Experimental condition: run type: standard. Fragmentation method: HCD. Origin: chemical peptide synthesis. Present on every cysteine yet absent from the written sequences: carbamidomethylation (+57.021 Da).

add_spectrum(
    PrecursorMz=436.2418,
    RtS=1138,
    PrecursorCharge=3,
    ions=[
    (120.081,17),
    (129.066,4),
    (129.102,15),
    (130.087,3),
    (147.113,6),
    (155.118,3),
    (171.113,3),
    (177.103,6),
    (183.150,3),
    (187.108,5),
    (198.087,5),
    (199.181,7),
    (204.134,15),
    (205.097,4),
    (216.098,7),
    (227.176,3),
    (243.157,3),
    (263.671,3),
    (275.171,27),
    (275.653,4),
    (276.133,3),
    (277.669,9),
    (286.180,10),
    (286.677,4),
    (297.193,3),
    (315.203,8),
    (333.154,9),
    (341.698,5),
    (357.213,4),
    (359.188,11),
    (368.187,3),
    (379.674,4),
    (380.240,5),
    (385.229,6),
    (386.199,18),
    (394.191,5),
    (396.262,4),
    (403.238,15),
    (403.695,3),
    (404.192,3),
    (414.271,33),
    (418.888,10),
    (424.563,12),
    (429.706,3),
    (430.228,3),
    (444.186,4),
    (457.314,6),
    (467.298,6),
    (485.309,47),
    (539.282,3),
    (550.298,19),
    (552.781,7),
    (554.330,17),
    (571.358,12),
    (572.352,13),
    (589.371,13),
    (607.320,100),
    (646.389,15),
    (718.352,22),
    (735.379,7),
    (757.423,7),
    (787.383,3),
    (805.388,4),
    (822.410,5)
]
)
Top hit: KSVVASQGFQAGK
Probability: 0.99
Alternatives: none close
Calculated mass: 1305.7041 Da
Precursor mass error: -0.4 ppm
Share of listed intensity explained: 69%
Measured neutral mass: 1305.704 Da
Annotation: [(607.320, "y6+"), (485.309, "b5+"), (414.271, "b4+"), (275.171, "y3+"), (718.352, "y7-NH3+"), (550.298, "y5+"), (120.081, "imm F"), (554.330, "b6-H2O+"), (204.134, "y2+"), (129.102, "y1-H2O+"), (333.154, "int(QGF)"), (277.669, "b6-H2O++"), (315.203, "b3+"), (216.098, "int(SQ)"), (735.379, "y7+"), (757.423, "b8+"), (147.113, "y1+"), (457.314, "a5+"), (467.298, "b5-H2O+"), (177.103, "int(GF-CO)"), (198.087, "int(SQ-H2O)"), (341.698, "b7-H2O++"), (187.108, "y2-NH3+"), (822.410, "y8+"), (805.388, "y8-NH3+"), (396.262, "b4-H2O+"), (286.677, "b6++"), (357.213, "int(SVVA)"), (129.066, "int(AG)"), (275.653, "y5++"), (205.097, "int(GF)"), (276.133, "int(FQ)"), (297.193, "b3-H2O+"), (404.192, "int(GFQA)"), (130.087, "y1-NH3+"), (243.157, "b5++"), (171.113, "int(VA)")]